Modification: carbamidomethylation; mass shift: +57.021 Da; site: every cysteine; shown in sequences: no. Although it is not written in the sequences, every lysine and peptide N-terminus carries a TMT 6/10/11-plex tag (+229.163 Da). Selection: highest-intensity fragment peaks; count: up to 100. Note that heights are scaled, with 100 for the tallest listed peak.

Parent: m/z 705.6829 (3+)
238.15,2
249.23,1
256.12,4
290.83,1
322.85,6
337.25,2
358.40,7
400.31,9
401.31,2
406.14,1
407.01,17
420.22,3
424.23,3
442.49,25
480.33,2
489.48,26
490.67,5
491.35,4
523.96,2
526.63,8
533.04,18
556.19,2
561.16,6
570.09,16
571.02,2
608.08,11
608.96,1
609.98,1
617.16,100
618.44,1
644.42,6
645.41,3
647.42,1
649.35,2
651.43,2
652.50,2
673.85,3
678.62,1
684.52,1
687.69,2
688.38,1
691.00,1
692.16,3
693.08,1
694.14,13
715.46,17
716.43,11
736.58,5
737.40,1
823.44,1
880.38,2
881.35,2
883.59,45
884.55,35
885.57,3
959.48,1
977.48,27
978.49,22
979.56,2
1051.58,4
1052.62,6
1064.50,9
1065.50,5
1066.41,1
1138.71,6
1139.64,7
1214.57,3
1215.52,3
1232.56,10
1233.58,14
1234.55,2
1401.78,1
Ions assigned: y4 (420.22), y9 (880.38), y10 +P (977.48), y10²⁺ (489.48), y11 +S (1064.50), y11²⁺ (533.04), y13 +PA (1232.56), y13²⁺ (617.16), y16²⁺ +APA (736.58), b2 +AV (400.31), b4 +PM(+15.99) (644.42), b5 +A (715.46), b6²⁺ +P (407.01), b7 +A (883.59), b7²⁺ (442.49), b9 +PA (1051.58), b9²⁺ (526.63), b10 +S (1138.71), b10²⁺ (570.09), y11-H2O²⁺ (523.96), y13-H2O (1214.57), y13-H2O²⁺ (608.08), b2 13C (401.31), b4 13C (645.41), y9 13C (881.35), y11 13C (1065.50)
Best match: AVPM(+15.99)APAPASPGSSNDSSAR
Chance of being right: 0.99
Theoretical neutral mass: 2114.0265 Da
Bonds covered: 9 of 19
Protein's organism: Homo sapiens

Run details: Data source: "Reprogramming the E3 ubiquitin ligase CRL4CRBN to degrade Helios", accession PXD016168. The sample analysed here came from Homo sapiens. Experimental condition: run type: fraction series; strain: Jurkat; material: cells; health: T-cell acute lymphoblastic leukemia cell line; time: 4 hours; tmt channels: vehicle (DMSO) x3, ALV1 1 µM, ALV2 1 µM; fraction: 22. Cleavage enzyme: trypsin. The fragmentation method was CID, and the measurements were made on Orbitrap Fusion Lumos. Expect fragment mass errors of up to 0.5 m/z.